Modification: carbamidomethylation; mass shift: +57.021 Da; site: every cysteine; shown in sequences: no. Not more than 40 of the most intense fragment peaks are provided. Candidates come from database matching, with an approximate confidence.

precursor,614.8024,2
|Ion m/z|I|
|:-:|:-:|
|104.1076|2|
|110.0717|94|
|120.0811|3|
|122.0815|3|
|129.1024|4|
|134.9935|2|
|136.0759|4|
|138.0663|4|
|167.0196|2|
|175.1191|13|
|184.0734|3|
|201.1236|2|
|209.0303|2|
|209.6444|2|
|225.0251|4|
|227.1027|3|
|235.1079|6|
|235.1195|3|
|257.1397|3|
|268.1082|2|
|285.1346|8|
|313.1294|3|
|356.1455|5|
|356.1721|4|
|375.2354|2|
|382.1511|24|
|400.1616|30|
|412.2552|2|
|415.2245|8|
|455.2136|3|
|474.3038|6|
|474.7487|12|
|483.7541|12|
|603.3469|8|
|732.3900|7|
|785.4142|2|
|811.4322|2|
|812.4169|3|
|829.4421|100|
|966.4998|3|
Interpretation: DFHPEEVTVR
Confidence in the match: secure, 99%
Modifications: none
Error: +1.5 ppm
Observed mass: 1227.590 Da
Residues the ladder does not order: D1-F2, T8-V9
Matched peaks:
* 175.1191 = y1 +R
* 375.2354 = y3 +TV
* 474.3038 = y4 +V
* 603.3469 = y5 +E
* 732.3900 = y6 +E
* 829.4421 = y7 +P
* 415.2245 = y7++
* 966.4998 = y8 +H
* 483.7541 = y8++
* 400.1616 = b3 +DFH
* 811.4322 = y7-H2O
* 812.4169 = y7-NH3
* 474.7487 = y8-H2O++
* 382.1511 = b3-H2O
* 235.1079 = a2
* 201.1236 = internal VT
* 227.1027 = internal PE
* 235.1195 = internal HP
* 257.1397 = internal FH-CO
* 285.1346 = internal FH
* 356.1455 = internal PEE
* 455.2136 = internal PEEV
* 110.0717 = Imm-H
* 120.0811 = Imm-F

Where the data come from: The sample was obtained from Macrostomum lignano. Sample details: strain: DV1. Peptides were generated by digestion with trypsin. How were the spectra acquired? On Q Exactive, using HCD.